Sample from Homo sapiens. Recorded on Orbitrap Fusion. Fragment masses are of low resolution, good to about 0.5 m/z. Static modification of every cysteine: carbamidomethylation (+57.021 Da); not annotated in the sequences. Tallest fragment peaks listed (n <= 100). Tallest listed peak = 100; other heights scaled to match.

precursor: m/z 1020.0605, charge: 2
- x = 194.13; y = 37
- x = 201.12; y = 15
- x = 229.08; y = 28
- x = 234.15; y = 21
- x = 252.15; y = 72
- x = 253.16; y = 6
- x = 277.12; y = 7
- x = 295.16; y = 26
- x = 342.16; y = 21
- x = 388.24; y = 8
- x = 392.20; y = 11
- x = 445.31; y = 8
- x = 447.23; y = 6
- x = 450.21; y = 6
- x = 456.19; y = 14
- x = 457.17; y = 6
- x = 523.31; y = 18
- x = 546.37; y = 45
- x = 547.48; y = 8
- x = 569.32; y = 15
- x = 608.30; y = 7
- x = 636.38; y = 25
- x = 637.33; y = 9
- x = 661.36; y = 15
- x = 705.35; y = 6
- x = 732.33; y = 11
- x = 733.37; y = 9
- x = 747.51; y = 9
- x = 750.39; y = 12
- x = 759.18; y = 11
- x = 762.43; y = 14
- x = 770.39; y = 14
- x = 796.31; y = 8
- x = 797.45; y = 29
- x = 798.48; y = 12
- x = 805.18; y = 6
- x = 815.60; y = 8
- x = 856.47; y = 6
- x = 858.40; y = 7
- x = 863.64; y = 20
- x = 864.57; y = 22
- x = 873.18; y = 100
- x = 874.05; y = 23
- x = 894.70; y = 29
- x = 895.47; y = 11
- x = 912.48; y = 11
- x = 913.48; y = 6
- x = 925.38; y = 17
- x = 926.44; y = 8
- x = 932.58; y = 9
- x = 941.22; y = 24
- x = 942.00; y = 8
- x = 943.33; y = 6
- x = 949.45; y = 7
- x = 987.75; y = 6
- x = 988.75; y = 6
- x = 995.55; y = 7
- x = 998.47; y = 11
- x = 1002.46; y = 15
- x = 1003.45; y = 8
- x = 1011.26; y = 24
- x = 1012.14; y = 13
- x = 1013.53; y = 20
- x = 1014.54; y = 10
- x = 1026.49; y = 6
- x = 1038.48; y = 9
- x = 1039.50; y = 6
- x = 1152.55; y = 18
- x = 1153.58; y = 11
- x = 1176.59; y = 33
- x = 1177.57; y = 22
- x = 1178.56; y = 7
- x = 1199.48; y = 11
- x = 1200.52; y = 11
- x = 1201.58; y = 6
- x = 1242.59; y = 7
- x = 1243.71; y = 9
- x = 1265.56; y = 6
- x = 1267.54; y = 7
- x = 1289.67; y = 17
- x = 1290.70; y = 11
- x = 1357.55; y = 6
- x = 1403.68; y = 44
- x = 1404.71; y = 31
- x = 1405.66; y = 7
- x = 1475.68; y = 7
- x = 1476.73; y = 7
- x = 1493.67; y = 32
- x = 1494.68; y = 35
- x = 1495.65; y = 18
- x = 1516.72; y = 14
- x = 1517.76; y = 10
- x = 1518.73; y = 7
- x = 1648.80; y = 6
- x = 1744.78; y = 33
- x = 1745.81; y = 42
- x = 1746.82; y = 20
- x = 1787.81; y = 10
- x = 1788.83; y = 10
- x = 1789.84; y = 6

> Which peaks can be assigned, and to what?
m/z 252.15: y2 +PK(+8.01)
m/z 388.24: y3 +K(+8.01)
m/z 445.31: y4 +G
m/z 546.37: y5 +T
m/z 661.36: y6 +D
m/z 797.45: y7 +K(+8.01)
m/z 912.48: y8 +D
m/z 1013.53: y9 +T
m/z 1176.59: y10 +Y
m/z 1289.67: y11 +L
m/z 1403.68: y12 +N
m/z 1516.72: y13 +I
m/z 759.18: y13(2+)
m/z 1744.78: y15 +PM
m/z 873.18: y15(2+)
m/z 941.22: y16(2+) +K(+8.01)
m/z 295.16: b3 +TGK(+8.01)
m/z 392.20: b4 +P
m/z 523.31: b5 +M
m/z 636.38: b6 +I
m/z 750.39: b7 +N
m/z 1026.49: b9 +LY
m/z 1242.59: b11 +TD
m/z 1493.67: b13 +K(+8.01)D
m/z 747.51: b13(2+)
m/z 1787.81: b16 +TGK(+8.01)
m/z 234.15: y2-H2O
m/z 995.55: y9-H2O
m/z 815.60: y14-H2O(2+)
m/z 277.12: b3-H2O
m/z 732.33: b7-H2O
m/z 1475.68: b13-H2O
m/z 1476.73: b13-NH3
m/z 608.30: a6
m/z 1011.26: p-H2O(2+)
m/z 547.48: y5 13C
m/z 637.33: b6 13C
m/z 798.48: y7 13C
m/z 913.48: y8 13C
m/z 1014.54: y9 13C
m/z 1177.57: y10 13C
m/z 1290.70: y11 13C
m/z 1404.71: y12 13C
m/z 1494.68: b13 13C
m/z 1517.76: y13 13C
m/z 1745.81: y15 13C
m/z 1788.83: b16 13C

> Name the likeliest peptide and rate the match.
TGK(+8.01)PMINLYTDK(+8.01)DTGK(+8.01)PK(+8.01), almost certain

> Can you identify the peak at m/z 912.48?
Ion: y8. m/z: 912.48. Corresponds to the last 8 residues (DKDTGKPK), charge 1+.

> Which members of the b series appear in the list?
b3, b4, b5, b6, b7, b9, b11, b13 and b16.